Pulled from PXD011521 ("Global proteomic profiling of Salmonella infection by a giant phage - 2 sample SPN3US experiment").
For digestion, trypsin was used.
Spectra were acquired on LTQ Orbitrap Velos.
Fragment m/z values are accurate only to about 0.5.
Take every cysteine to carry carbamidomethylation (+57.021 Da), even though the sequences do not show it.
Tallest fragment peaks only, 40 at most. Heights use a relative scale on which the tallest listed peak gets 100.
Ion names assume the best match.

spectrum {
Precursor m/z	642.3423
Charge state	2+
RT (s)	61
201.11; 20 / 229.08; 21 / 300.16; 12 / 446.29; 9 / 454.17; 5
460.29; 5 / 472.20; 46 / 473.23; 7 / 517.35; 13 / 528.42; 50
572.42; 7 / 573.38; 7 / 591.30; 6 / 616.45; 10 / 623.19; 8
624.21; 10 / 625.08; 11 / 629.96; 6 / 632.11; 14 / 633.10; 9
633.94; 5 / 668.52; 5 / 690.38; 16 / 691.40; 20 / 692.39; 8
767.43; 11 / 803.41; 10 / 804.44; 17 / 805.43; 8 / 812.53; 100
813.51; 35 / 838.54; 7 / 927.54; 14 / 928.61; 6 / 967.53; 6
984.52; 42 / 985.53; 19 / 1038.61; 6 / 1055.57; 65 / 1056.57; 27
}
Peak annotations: 446.29 (y4); 517.35 (y5); 616.45 (y6); 812.53 (y8); 927.54 (y9); 984.52 (y10); 1055.57 (y11); 528.42 (y11++); 229.08 (b2); 300.16 (b3); 472.20 (b5); 668.52 (b7); 767.43 (b8); 838.54 (b9); 967.53 (y10-NH3); 454.17 (b5-H2O); 201.11 (a2 or y2-NH3); 473.23 (b5 iso1); 813.51 (y8 iso1); 928.61 (y9 iso1); 985.53 (y10 iso1); 1056.57 (y11 iso1)
Peptide call: DIAGDPVVADLAK - very high, 99%
Calculated monoisotopic mass: 1282.6769 Da | Precursor mass error: -5.3 ppm | Bond coverage: 7 of 12 | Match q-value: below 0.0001 | Measured neutral mass: 1282.670 Da | Residues whose order the peaks leave open: D1-I2, P6-V7, D10-K13